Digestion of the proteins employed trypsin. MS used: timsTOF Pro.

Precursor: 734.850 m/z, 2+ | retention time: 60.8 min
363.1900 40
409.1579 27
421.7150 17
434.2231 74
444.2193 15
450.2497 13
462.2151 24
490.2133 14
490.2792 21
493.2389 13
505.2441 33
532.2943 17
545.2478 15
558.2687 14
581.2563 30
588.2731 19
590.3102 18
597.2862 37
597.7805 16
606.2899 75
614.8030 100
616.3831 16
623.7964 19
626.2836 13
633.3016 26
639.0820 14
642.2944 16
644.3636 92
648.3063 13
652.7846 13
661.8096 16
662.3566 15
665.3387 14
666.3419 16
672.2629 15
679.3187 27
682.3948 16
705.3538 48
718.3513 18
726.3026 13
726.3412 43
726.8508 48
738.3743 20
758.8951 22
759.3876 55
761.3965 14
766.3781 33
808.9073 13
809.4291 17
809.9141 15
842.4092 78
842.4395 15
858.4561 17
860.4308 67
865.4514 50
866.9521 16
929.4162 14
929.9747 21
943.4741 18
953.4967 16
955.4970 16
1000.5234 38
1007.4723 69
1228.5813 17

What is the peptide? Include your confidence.
FGAWM[Oxidation]TDPLASEK 99%

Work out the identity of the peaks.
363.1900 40 y3
409.1579 27 ?
421.7150 17 y8-H2O^2
434.2231 74 y4
444.2193 15 ?
450.2497 13 ?
462.2151 24 b4
490.2133 14 ?
490.2792 21 ?
493.2389 13 ?
505.2441 33 ?
532.2943 17 ?
545.2478 15 b5-CH4SO
558.2687 14 ?
581.2563 30 ?
588.2731 19 y10-H2O^2
590.3102 18 ?
597.2862 37 y10^2
597.7805 16 ?
606.2899 75 ?
614.8030 100 ?
616.3831 16 ?
623.7964 19 y11-H2O^2
626.2836 13 ?
633.3016 26 ?
639.0820 14 ?
642.2944 16 ?
644.3636 92 y6
648.3063 13 ?
652.7846 13 y12-NH3^2
661.8096 16 ?
662.3566 15 ?
665.3387 14 ?
666.3419 16 ?
672.2629 15 ?
679.3187 27 ?
682.3948 16 ?
705.3538 48 ?
718.3513 18 ?
726.3026 13 ?
726.3412 43 precursor-NH3^2
726.8508 48 ?
738.3743 20 ?
758.8951 22 ?
759.3876 55 y7
761.3965 14 ?
766.3781 33 ?
808.9073 13 ?
809.4291 17 ?
809.9141 15 ?
842.4092 78 ?
842.4395 15 y8-H2O
858.4561 17 ?
860.4308 67 y8
865.4514 50 ?
866.9521 16 ?
929.4162 14 ?
929.9747 21 ?
943.4741 18 y9-CH4SO
953.4967 16 ?
955.4970 16 ?
1000.5234 38 ?
1007.4723 69 y9
1228.5813 17 ?

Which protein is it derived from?
Noelin-3 (OLFM3, Q96PB7), residues 238 to 250.

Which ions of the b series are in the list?
b4.

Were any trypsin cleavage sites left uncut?
None.

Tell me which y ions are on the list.
y3, y4, y6, y7, y8, y9 and y10.